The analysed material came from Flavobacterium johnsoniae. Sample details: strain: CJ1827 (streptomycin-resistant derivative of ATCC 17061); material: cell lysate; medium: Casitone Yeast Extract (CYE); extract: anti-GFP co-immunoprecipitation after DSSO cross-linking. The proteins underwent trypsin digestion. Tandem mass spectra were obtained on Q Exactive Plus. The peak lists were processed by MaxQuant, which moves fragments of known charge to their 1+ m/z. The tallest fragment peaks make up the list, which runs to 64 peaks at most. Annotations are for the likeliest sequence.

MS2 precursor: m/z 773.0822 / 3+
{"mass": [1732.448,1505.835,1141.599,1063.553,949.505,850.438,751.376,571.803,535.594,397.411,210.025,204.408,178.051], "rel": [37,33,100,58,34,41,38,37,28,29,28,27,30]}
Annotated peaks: y10 = 1141.599, b7 = 751.376, b8 +V = 850.438, b9 +V = 949.505, b10 +N = 1063.553
Peptide: HITVNGEVVNIPSYHLKPGDK
Posterior probability: 0.90
PTMs: none | Molecular formula: C104H165N29O31 | Matched intensity: 52% | Organism: Flavobacterium johnsoniae | Precursor neutral mass: 2316.225 Da